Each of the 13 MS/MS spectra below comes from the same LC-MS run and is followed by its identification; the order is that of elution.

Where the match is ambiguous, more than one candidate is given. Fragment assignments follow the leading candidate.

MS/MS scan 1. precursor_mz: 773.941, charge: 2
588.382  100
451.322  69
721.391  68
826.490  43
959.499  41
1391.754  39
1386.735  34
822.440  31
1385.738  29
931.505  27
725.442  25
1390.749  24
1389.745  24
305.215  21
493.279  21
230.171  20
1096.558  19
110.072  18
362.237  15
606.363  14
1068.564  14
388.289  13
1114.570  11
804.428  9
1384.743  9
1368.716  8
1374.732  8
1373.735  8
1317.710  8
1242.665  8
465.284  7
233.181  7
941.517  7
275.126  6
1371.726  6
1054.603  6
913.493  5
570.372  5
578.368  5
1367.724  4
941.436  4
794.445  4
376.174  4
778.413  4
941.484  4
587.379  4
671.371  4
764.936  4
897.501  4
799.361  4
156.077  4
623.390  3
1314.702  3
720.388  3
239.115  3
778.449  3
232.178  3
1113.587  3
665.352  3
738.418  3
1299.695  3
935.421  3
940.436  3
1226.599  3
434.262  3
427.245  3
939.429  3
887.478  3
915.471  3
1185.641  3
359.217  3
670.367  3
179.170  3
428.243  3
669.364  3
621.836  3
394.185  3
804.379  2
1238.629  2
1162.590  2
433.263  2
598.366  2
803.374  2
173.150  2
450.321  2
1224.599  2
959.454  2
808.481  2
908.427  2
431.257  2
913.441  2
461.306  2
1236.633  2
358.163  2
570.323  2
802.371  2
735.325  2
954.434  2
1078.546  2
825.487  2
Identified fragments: 110.072 (H immonium); 239.115 (internal TH); 275.126 (internal HH); 305.215 (tag ion); 358.163 (internal THH-H2O); 362.237 (b1); 376.174 (internal THH); 451.322 (y1); 465.284 (a2); 493.279 (b2); 570.372 (y2-H2O); 578.368 (a3); 588.382 (y2); 606.363 (b3); 721.391 (b4); 725.442 (y3); 764.936 (p-H2O^2); 794.445 (a5); 804.428 (b5-H2O); 808.481 (y4-H2O); 822.440 (b5); 826.490 (y4); 931.505 (a6); 941.484 (b6-H2O); 941.517 (y5); 959.499 (b6); 1054.603 (y6); 1068.564 (a7); 1078.546 (b7-H2O); 1096.558 (b7); 1185.641 (y7)
Shortlist:
- [TMTpro]-GMLDTHHK[TMTpro] | 0.99
Formula: C55[13C]14H113N15[15N]4O18S

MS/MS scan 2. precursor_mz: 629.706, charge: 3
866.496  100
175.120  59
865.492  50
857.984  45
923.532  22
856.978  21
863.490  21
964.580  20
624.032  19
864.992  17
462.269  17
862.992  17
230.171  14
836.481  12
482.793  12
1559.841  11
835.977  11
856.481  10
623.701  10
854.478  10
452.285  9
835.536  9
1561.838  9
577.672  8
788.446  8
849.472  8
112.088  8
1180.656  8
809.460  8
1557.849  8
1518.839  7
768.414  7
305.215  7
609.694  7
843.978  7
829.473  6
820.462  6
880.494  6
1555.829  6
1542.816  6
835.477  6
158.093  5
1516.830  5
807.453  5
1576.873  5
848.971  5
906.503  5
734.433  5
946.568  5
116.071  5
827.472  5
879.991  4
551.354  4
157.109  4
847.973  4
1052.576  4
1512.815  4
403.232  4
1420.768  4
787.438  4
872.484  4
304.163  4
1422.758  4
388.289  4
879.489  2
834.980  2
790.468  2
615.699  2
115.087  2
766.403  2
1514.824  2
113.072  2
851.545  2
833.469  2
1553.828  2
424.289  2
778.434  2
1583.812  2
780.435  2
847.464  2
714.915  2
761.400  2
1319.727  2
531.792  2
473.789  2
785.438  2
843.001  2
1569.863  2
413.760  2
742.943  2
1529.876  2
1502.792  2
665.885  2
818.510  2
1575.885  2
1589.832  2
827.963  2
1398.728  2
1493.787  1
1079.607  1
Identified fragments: 112.088 (R-NH3 immonium); 157.109 (y1-H2O); 158.093 (y1-NH3); 175.120 (y1); 304.163 (y2); 305.215 (tag ion); 403.232 (y3); 424.289 (a1); 452.285 (b1); 462.269 (b5^2); 473.789 (y5-H2O^2); 482.793 (y5^2); 531.792 (y6-NH3^2); 551.354 (b2); 623.701 (p-H2O^3); 624.032 (p-NH3^3); 734.433 (b7-NH3^2); 742.943 (b7^2); 778.434 (internal TDEK[TMTpro]); 790.468 (internal EK[TMTpro]VE); 818.510 (y4-NH3); 835.536 (y4); 906.503 (b5-NH3); 923.532 (b5); 946.568 (y5-H2O); 964.580 (y5); 1052.576 (b6); 1079.607 (y6); 1180.656 (y7); 1319.727 (y8-NH3)
Shortlist:
- [TMTpro]-FVRTDEK[TMTpro]VER | 0.99
Formula: C71[13C]14H141N19[15N]4O24

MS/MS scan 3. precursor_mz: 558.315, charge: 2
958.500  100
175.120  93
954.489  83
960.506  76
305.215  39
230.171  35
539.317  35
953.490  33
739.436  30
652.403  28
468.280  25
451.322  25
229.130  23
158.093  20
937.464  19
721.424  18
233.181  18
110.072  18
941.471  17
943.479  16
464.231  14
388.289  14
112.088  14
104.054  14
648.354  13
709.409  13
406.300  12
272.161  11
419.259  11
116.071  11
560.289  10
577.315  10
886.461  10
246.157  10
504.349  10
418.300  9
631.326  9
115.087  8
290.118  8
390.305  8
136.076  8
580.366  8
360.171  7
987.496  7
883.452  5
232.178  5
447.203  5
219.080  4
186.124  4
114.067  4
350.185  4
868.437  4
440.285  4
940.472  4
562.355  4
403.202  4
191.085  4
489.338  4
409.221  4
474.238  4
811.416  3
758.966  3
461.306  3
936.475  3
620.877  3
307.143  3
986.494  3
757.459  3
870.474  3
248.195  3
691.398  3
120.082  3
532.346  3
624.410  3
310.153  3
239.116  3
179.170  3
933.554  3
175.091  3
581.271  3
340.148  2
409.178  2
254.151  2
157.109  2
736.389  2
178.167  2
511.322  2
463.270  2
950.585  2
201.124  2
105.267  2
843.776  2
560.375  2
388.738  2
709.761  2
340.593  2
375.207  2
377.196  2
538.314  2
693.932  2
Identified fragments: 104.054 (M immonium); 112.088 (R-NH3 immonium); 136.076 (Y immonium); 157.109 (y1-H2O); 158.093 (y1-NH3); 175.120 (y1); 229.130 (y2-NH3); 246.157 (y2); 254.151 (internal AIS-H2O); 272.161 (internal AIS); 290.118 (internal SMA); 305.215 (tag ion); 360.171 (y3-NH3); 377.196 (y3); 403.202 (internal AISM); 440.285 (a1); 447.203 (y4-NH3); 464.231 (y4); 468.280 (b1); 511.322 (a2); 539.317 (b2); 560.289 (y5-NH3); 577.315 (y5); 624.410 (a3); 631.326 (y6-NH3); 648.354 (y6); 652.403 (b3); 721.424 (b4-H2O); 739.436 (b4); 870.474 (b5)
Shortlist:
- [TMTpro]-YAISMAR | 0.99
Formula: C43[13C]7H83N11[15N]2O13S

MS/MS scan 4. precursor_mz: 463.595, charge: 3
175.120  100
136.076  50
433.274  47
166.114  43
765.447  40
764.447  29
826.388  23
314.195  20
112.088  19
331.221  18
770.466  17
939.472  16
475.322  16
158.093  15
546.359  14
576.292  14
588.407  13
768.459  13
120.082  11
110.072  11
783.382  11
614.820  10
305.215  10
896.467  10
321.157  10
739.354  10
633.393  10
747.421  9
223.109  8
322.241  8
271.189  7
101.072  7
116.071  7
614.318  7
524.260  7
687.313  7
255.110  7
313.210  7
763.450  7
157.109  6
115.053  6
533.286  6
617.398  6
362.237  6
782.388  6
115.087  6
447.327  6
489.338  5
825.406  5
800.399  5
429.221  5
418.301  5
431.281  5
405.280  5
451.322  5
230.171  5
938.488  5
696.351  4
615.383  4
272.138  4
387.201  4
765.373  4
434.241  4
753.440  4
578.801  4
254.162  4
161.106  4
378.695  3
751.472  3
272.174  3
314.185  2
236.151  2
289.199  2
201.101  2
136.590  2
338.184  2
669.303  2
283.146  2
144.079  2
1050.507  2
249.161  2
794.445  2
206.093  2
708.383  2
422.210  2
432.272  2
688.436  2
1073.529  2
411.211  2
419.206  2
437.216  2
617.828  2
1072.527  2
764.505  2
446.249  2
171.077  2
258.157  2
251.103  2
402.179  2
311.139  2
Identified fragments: 101.072 (Q immonium); 112.088 (R-NH3 immonium); 120.082 (F immonium); 136.076 (Y immonium); 157.109 (y1-H2O); 158.093 (y1-NH3); 166.114 (y2^2); 175.120 (y1); 223.109 (internal SY-CO); 251.103 (internal SY); 272.138 (internal DR); 283.146 (internal YF-CO); 305.215 (tag ion); 311.139 (internal YF); 313.210 (y2-H2O); 314.195 (y2-NH3); 331.221 (y2); 378.695 (y5^2); 405.280 (a1); 419.206 (internal FDR); 422.210 (y6^2); 429.221 (y3-NH3); 433.274 (b1); 446.249 (y3); 546.359 (b2); 576.292 (y4-NH3); 615.383 (b3-H2O); 633.393 (b3); 739.354 (y5-NH3); 825.406 (y6-H2O); 826.388 (y6-NH3); 938.488 (y7-H2O); 939.472 (y7-NH3)
Shortlist:
- [TMTpro]-QLSYFDRR | 0.99
Formula: C56[13C]7H98N16[15N]2O17

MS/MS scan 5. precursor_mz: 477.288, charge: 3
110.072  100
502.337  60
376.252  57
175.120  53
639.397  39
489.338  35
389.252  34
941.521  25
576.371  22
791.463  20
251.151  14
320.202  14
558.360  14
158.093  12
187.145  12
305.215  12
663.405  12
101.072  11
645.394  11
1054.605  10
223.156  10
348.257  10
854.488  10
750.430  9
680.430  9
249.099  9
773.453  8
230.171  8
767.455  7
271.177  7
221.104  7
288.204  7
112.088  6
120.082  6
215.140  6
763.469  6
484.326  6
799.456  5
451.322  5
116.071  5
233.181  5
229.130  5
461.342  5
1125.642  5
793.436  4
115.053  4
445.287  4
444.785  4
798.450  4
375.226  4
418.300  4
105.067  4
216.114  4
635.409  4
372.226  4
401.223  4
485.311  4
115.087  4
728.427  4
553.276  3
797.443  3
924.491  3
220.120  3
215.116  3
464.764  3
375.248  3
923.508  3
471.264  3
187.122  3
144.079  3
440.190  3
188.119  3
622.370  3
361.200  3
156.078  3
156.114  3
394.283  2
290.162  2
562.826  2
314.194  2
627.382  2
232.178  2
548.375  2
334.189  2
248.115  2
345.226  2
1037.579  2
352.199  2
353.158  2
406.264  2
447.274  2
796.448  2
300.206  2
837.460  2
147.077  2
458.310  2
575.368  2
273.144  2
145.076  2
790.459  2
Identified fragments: 101.072 (Q immonium); 110.072 (H immonium); 112.088 (R-NH3 immonium); 158.093 (y1-NH3); 175.120 (y1); 187.145 (internal LT-CO); 215.140 (internal LT); 223.156 (internal HL-CO); 251.151 (internal HL); 271.177 (y2-NH3); 288.204 (y2); 305.215 (tag ion); 320.202 (y5^2); 334.189 (internal HLT-H2O); 348.257 (a1); 352.199 (internal HLT); 353.158 (internal SQH); 372.226 (y3-NH3); 375.226 (y6-H2O^2); 376.252 (b1); 389.252 (y3); 440.190 (internal SSQH); 461.342 (a2); 464.764 (b6^2); 471.264 (y8^2); 484.326 (y4-H2O); 485.311 (y4-NH3); 489.338 (b2); 502.337 (y4); 548.375 (a3); 558.360 (b3-H2O); 562.826 (b8-H2O^2); 576.371 (b3); 622.370 (y5-NH3); 635.409 (a4); 639.397 (y5); 645.394 (b4-H2O); 663.405 (b4); 750.430 (y6-NH3); 763.469 (a5); 767.455 (y6); 773.453 (b5-H2O); 791.463 (b5); 837.460 (y7-NH3); 854.488 (y7); 923.508 (y8-H2O); 924.491 (y8-NH3); 941.521 (y8); 1037.579 (y9-NH3); 1054.605 (y9)
Shortlist:
- [TMTpro]-AISSQHLTLR | 0.99
Formula: C56[13C]7H109N17[15N]2O18

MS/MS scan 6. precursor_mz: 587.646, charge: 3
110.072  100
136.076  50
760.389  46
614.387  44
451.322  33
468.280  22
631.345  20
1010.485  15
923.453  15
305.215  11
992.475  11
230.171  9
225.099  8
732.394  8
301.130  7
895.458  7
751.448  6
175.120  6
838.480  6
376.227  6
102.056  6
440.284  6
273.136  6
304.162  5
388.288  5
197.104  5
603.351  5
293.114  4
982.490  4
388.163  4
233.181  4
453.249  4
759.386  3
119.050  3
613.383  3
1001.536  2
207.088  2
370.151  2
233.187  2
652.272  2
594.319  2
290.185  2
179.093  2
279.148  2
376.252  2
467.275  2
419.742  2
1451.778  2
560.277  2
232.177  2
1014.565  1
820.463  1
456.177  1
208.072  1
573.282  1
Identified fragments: 102.056 (E immonium); 110.072 (H immonium); 136.076 (Y immonium); 197.104 (internal SH-CO); 207.088 (internal SH-H2O); 225.099 (internal SH); 273.136 (internal HY-CO); 293.114 (internal YE); 301.130 (internal HY); 305.215 (tag ion); 370.151 (internal YSH-H2O); 376.227 (y3^2); 388.163 (internal YSH); 419.742 (y4^2); 440.284 (a1); 451.322 (y1); 456.177 (internal YEY); 468.280 (b1); 603.351 (a2); 614.387 (y2); 631.345 (b2); 732.394 (a3); 751.448 (y3); 760.389 (b3); 820.463 (y4-H2O); 838.480 (y4); 895.458 (a4); 923.453 (b4); 982.490 (a5); 992.475 (b5-H2O); 1001.536 (y5); 1010.485 (b5)
Shortlist:
- [TMTpro]-YYEYSHYK[TMTpro] | 0.99
Formula: C72[13C]14H119N13[15N]4O22

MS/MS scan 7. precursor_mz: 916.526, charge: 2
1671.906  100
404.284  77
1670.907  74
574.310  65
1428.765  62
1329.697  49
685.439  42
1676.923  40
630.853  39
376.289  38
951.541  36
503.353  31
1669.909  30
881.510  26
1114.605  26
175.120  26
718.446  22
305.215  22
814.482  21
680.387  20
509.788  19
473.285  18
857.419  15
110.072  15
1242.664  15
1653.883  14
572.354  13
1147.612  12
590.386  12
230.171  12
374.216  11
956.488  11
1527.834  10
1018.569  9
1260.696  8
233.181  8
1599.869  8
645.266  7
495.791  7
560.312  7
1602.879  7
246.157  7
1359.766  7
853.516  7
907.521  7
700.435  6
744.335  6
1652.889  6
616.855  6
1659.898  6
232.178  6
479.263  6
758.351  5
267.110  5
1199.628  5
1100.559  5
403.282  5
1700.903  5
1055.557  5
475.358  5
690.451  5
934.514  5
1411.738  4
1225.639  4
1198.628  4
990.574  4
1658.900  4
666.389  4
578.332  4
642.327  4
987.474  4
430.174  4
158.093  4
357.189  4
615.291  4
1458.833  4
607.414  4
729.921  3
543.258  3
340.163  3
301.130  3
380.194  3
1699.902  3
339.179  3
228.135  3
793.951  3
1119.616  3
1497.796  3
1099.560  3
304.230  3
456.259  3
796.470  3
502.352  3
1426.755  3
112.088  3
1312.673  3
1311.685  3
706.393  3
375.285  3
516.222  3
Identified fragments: 110.072 (H immonium); 112.088 (R-NH3 immonium); 158.093 (y1-NH3); 175.120 (y1); 228.135 (internal VQ); 246.157 (y2); 267.110 (internal HE); 301.130 (internal YH); 305.215 (tag ion); 357.189 (y3-NH3); 374.216 (y3); 376.289 (a1); 380.194 (internal HEL); 404.284 (b1); 430.174 (internal YHE); 456.259 (y4-NH3); 473.285 (y4); 475.358 (a2); 479.263 (internal HELV); 503.353 (b2); 509.788 (b6^2); 516.222 (internal SQYH); 543.258 (internal YHEL); 572.354 (y5); 574.310 (b7^2); 590.386 (b3); 630.853 (b8^2); 680.387 (b9^2); 685.439 (y6); 690.451 (a4); 700.435 (b4-H2O); 718.446 (b4); 729.921 (b10^2); 793.951 (b11^2); 796.470 (y7-H2O); 814.482 (y7); 853.516 (a5); 881.510 (b5); 907.521 (p-H2O^2); 934.514 (y8-NH3); 951.541 (y8); 990.574 (a6); 1018.569 (b6); 1114.605 (y9); 1119.616 (a7); 1147.612 (b7); 1225.639 (y10-NH3); 1242.664 (y10); 1260.696 (b8); 1311.685 (y11-H2O); 1312.673 (y11-NH3); 1329.697 (y11); 1359.766 (b9); 1411.738 (y12-NH3); 1428.765 (y12); 1458.833 (b10)
Shortlist:
- [TMTpro]-VVSQYHELVVQAR | 0.99
Formula: C76[13C]7H135N21[15N]2O23

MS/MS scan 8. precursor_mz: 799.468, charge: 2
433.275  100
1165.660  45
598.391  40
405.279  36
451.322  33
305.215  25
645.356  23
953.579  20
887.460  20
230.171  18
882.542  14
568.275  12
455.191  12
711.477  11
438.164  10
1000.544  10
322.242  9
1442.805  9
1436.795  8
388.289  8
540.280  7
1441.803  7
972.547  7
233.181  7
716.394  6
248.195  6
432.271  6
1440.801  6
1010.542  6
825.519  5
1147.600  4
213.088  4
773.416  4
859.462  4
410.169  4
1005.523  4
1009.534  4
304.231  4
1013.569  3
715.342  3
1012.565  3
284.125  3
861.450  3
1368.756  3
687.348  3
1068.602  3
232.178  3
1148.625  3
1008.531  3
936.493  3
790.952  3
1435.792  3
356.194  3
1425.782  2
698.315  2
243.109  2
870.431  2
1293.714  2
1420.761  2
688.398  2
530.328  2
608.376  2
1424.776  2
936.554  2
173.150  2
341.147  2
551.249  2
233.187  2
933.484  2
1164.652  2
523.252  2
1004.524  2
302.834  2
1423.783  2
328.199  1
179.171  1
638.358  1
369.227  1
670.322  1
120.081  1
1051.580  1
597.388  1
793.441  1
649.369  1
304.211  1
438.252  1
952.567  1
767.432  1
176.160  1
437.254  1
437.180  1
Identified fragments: 120.081 (F immonium); 213.088 (internal PD); 243.109 (internal AGN); 284.125 (internal PDA); 305.215 (tag ion); 341.147 (internal PDAG); 356.194 (internal AGNI); 405.279 (a1); 433.275 (b1); 451.322 (y1); 455.191 (internal PDAGN); 530.328 (b2); 568.275 (internal PDAGNI); 598.391 (y2); 645.356 (b3); 688.398 (a4); 711.477 (y3); 716.394 (b4); 773.416 (b5); 790.952 (p-NH3^2); 825.519 (y4); 859.462 (a6); 870.431 (b6-NH3); 882.542 (y5); 887.460 (b6); 936.554 (y6-NH3); 953.579 (y6); 972.547 (a7); 1000.544 (b7); 1051.580 (y7-NH3); 1068.602 (y7); 1148.625 (y8-NH3); 1165.660 (y8)
Shortlist:
- [TMTpro]-QPDAGNIFK[TMTpro] | 0.99
Formula: C60[13C]14H118N14[15N]4O20

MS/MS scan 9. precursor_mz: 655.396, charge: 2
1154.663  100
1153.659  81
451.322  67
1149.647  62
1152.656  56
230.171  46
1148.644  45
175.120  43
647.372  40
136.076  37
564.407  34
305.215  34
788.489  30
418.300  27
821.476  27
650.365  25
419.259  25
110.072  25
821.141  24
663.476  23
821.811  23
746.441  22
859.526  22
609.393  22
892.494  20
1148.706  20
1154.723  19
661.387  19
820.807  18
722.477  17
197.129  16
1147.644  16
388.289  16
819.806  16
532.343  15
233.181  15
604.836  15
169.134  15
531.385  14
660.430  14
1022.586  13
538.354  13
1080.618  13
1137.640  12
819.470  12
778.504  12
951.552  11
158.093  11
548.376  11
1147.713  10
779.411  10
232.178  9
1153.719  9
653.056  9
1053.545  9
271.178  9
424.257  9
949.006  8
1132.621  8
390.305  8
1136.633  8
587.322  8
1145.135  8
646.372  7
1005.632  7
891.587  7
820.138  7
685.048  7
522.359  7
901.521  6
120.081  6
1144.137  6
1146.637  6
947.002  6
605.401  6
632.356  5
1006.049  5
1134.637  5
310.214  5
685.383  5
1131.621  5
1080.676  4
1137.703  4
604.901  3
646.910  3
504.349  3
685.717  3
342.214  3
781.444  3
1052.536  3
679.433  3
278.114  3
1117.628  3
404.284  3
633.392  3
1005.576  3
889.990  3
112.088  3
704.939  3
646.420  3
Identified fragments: 112.088 (R-NH3 immonium); 136.076 (Y immonium); 158.093 (y1-NH3); 175.120 (y1); 271.178 (y2-NH3); 305.215 (tag ion); 342.214 (y3-NH3); 390.305 (a1); 418.300 (b1); 531.385 (b2); 650.365 (y5); 660.430 (b3); 779.411 (y6); 788.489 (b4); 892.494 (y7); 951.552 (b5); 1022.586 (b6)
Shortlist:
- [TMTpro]-LIEQYALR | 0.99
Formula: C54[13C]7H101N13[15N]2O16

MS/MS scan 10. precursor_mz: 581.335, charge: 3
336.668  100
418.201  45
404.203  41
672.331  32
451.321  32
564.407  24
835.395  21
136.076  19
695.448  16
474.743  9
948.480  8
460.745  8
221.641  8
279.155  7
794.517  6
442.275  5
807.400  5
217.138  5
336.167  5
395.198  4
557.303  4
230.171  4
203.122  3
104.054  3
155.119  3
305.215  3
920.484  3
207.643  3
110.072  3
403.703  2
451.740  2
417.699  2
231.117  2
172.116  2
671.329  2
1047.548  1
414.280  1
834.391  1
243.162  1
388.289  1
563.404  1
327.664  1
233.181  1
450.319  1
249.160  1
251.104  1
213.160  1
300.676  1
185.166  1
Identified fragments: 104.054 (M immonium); 110.072 (H immonium); 136.076 (Y immonium); 185.166 (internal LV-CO); 203.122 (internal VM-CO); 213.160 (internal LV); 221.641 (b1^2); 231.117 (internal VM); 279.155 (b2^2); 305.215 (tag ion); 327.664 (b3-H2O^2); 336.668 (b3^2); 414.280 (a1); 418.201 (b4^2); 442.275 (b1); 451.321 (y1); 474.743 (b5^2); 557.303 (b2); 564.407 (y2); 672.331 (b3); 695.448 (y3); 794.517 (y4); 807.400 (a4); 835.395 (b4); 920.484 (a5); 948.480 (b5); 1047.548 (b6)
Shortlist:
- [TMTpro]-HDDYLVMLK[TMTpro] | 0.99
Formula: C67[13C]14H130N14[15N]4O21S

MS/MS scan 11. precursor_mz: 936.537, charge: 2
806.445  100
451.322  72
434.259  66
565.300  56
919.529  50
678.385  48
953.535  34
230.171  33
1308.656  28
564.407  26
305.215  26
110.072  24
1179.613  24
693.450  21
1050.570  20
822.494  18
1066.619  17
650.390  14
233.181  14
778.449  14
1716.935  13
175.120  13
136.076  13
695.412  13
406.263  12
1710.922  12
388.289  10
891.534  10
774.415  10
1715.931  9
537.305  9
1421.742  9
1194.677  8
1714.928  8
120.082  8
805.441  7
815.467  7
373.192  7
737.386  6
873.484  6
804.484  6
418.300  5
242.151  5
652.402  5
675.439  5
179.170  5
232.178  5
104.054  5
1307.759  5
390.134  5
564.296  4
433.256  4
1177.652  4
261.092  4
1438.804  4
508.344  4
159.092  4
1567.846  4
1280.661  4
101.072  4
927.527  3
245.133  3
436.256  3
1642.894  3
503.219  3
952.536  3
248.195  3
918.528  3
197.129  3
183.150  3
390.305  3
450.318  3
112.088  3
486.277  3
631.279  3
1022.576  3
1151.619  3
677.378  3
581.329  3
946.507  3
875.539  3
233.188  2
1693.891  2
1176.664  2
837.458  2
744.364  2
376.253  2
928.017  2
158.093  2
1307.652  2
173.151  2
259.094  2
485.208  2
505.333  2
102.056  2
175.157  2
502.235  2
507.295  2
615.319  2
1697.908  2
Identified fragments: 101.072 (Q immonium); 102.056 (E immonium); 104.054 (M immonium); 242.151 (internal LQ); 245.133 (internal ML); 259.094 (internal EE); 261.092 (internal ME); 305.215 (tag ion); 373.192 (internal MLQ); 390.134 (internal MEE); 406.263 (a1); 434.259 (b1); 451.322 (y1); 486.277 (internal MLQI); 502.235 (internal QIME); 503.219 (internal IMEE); 537.305 (a2); 564.407 (y2); 565.300 (b2); 650.390 (a3); 675.439 (y3-H2O); 678.385 (b3); 693.450 (y3); 778.449 (a4); 804.484 (y4-H2O); 806.445 (b4); 822.494 (y4); 891.534 (a5); 919.529 (b5); 927.527 (p-H2O^2); 928.017 (p-NH3^2); 953.535 (y5); 1022.576 (a6); 1050.570 (b6); 1066.619 (y6); 1151.619 (a7); 1176.664 (y7-H2O); 1177.652 (y7-NH3); 1179.613 (b7); 1194.677 (y7); 1280.661 (a8); 1307.759 (y8); 1308.656 (b8); 1421.742 (b9); 1438.804 (y9)
Shortlist:
- [TMTpro]-EMLQIMEEIK[TMTpro] | 0.99
Formula: C70[13C]14H144N14[15N]4O24S2

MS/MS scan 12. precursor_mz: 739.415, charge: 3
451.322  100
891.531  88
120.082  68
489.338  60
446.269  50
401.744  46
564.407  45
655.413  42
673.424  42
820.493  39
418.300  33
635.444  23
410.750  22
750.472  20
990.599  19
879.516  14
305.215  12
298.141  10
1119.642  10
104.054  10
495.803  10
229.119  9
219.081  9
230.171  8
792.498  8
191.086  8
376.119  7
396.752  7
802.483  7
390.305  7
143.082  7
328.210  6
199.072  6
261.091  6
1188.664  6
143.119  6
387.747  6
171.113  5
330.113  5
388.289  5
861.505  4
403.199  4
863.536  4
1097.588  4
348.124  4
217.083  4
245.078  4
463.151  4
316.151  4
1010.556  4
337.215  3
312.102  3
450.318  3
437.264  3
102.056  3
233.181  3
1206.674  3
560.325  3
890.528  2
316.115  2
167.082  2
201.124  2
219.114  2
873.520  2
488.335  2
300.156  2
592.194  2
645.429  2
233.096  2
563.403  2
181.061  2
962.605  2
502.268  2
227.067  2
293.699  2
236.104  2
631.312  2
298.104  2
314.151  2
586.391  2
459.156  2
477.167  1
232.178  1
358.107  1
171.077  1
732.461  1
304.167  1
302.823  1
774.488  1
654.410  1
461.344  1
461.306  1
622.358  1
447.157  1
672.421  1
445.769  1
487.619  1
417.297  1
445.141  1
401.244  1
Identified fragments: 102.056 (E immonium); 104.054 (M immonium); 120.082 (F immonium); 143.119 (internal AV-CO); 171.113 (internal AV); 191.086 (internal SM-CO); 199.072 (internal ES-H2O); 201.124 (internal VE-CO); 217.083 (internal ES); 219.081 (internal SM); 219.114 (internal FA); 227.067 (internal ED-H2O); 229.119 (internal VE); 233.096 (internal ME-CO); 245.078 (internal ED); 261.091 (internal ME); 298.104 (internal EDA-H2O); 298.141 (internal VES-H2O); 300.156 (internal AVE); 305.215 (tag ion); 316.115 (internal EDA); 316.151 (internal VES); 330.113 (internal ESM-H2O); 348.124 (internal ESM); 358.107 (internal MED-H2O); 376.119 (internal MED); 390.305 (a1); 403.199 (internal APSF); 418.300 (b1); 447.157 (internal MEDA); 451.322 (y1); 461.344 (a2); 463.151 (internal SMED); 477.167 (internal ESME); 489.338 (b2); 502.268 (internal PSFAV); 564.407 (y2); 586.391 (b3); 631.312 (internal PSFAVE); 635.444 (y3); 645.429 (a4); 655.413 (b4-H2O); 673.424 (b4); 732.461 (y4-H2O); 750.472 (y4); 792.498 (a5); 802.483 (b5-H2O); 820.493 (b5); 861.505 (y5-H2O); 863.536 (a6); 873.520 (b6-H2O); 879.516 (y5); 891.531 (b6); 962.605 (a7); 990.599 (b7); 1010.556 (y6); 1097.588 (y7); 1119.642 (b8); 1188.664 (b9-H2O); 1206.674 (b9)
Shortlist:
- [TMTpro]-IAPSFAVESMEDALK[TMTpro] | 0.99
Formula: C87[13C]14H164N18[15N]4O30S

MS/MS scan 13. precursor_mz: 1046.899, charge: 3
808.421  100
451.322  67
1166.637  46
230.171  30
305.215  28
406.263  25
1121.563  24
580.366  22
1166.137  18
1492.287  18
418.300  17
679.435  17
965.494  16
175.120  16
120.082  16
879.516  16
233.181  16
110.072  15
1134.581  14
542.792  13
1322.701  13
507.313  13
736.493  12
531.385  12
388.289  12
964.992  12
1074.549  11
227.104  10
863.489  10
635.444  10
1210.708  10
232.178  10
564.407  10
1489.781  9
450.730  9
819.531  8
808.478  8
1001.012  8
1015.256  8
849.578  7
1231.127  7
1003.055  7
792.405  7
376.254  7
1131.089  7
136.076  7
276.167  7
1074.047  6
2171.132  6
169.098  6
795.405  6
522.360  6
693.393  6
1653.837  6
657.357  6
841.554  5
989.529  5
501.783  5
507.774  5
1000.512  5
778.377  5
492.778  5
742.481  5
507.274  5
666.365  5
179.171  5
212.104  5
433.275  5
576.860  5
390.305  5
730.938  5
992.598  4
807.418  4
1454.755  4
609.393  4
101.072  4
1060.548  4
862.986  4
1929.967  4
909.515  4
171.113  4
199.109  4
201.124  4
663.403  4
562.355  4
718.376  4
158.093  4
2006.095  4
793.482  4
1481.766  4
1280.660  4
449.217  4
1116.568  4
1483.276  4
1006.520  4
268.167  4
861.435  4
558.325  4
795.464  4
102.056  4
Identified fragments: 101.072 (Q immonium); 102.056 (E immonium); 120.082 (F immonium); 305.215 (tag ion); 406.263 (b1); 451.322 (y1); 507.313 (b2); 562.355 (y2-H2O); 580.366 (y2); 679.435 (y3); 693.393 (b3); 808.421 (b4); 808.478 (y4); 879.516 (y5); 964.992 (b14^2); 965.494 (b14^2 iso1); 992.598 (y6); 1000.512 (b15^2); 1001.012 (b15^2 iso1); 1003.055 (y15^2); 1006.520 (b6); 1074.047 (b16^2); 1074.549 (b16^2 iso1); 1116.568 (b7-H2O); 1134.581 (b7); 1166.137 (y18^2); 1166.637 (y18^2 iso1); 1210.708 (y8)
Shortlist:
- [TMTpro]-TTWDPTQPPRDLTDAFLAEVEK[TMTpro] | 0.99
Formula: C129[13C]14H222N30[15N]4O44

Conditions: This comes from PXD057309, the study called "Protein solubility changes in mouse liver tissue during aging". The biological source of the sample is Mus musculus. The study examines how protein solubility changes in mouse liver with age, profiling soluble and insoluble (insolubilome) protein fractions. Liver tissue fractions from mice of different ages were TMT 18-plex labelled, pooled and fractionated, so each run holds all conditions. Experimental condition: run type: fraction series; material: liver; fraction: 48. Digestion of the proteins employed trypsin. The spectra come from Orbitrap Exploris 480, and fragmentation was by HCD.